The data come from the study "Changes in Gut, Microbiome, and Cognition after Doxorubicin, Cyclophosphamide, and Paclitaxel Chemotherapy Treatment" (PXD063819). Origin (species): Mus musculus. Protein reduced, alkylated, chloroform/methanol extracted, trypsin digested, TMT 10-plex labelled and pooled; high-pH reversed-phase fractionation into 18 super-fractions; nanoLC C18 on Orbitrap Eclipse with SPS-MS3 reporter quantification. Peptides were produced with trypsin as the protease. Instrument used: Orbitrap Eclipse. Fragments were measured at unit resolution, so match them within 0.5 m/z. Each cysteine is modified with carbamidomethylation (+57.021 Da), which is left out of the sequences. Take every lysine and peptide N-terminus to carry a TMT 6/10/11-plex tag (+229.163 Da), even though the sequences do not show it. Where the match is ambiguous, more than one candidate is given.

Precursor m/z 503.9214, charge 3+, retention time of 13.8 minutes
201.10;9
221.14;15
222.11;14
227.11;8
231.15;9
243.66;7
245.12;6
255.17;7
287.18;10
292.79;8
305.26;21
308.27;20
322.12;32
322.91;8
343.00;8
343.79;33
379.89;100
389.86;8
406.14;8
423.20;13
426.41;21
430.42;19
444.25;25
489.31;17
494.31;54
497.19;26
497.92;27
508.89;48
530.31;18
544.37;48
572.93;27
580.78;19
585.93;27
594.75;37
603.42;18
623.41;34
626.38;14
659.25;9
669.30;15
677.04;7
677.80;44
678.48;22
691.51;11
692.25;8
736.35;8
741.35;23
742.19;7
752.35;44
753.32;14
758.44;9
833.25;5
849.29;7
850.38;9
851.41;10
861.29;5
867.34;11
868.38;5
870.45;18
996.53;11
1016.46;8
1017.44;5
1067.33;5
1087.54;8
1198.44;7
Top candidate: GRAEDEEATFR (99%)
Error: +0.1 ppm | Intensity explained: 56% | Bonds covered: 9 of 10 | Species: Mus musculus | Stretches of unproven order: F10-R11
Ion assignments: y2 (322.12), y3 (423.20), y4 (494.31), y5 (623.41), y6 (752.35), y7 (867.34), y8 (996.53), y9 (1067.33), b1 (287.18), b5 (758.44), b5^2 (379.89), b6^2 (444.25), b7 (1016.46), b7^2 (508.89), b8 (1087.54), b8^2 (544.37), b9^2 (594.75), y2-17 (305.26), y3-17 (406.14), y7-18 (849.29), y7-17 (850.38), y10-18^2 (603.42), b4-17 (626.38), b9-18^2 (585.93), parent-18^3 (497.92), y6 13C (753.32), y7 13C (868.38), b7 13C (1017.44)